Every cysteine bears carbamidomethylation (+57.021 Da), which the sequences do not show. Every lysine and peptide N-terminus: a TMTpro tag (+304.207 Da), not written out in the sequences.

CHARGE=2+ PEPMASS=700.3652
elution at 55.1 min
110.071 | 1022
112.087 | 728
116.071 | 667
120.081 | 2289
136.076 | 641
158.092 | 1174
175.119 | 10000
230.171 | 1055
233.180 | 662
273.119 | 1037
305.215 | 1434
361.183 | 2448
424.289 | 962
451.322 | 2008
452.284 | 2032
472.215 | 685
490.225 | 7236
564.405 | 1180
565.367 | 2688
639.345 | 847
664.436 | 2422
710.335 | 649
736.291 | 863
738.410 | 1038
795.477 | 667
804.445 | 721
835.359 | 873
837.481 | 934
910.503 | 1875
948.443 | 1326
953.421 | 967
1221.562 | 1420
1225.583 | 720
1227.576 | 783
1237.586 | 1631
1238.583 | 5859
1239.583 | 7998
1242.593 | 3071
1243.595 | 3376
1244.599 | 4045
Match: FLVMDEADR
How sure: near certain
Modifications: only the fixed ones; Intensity explained: 50%; Backbone bonds with an ion: 7 of 8; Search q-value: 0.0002; From protein: Probable ATP-dependent RNA helicase DDX49 (DDX49, Q9Y6V7); Residues: 148-156; Protein's organism: Homo sapiens
Assigned peaks: 112.087: imm. R-17; 120.081: imm. F; 158.092: y1-17; 175.119: y1; 273.119: y2-17; 305.215: cleaved tag; 361.183: y3; 424.289: a1; 452.284: b1; 472.215: y4-18; 490.225: y4; 565.367: b2; 664.436: b3; 736.291: y6; 795.477: b4; 835.359: y7; 910.503: b5; 948.443: y8

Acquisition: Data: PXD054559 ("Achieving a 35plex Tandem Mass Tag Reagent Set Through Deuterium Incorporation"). The specimen is from Homo sapiens. Sample conditions: material: cells. The sample was digested using trypsin. Method used for fragmentation: HCD.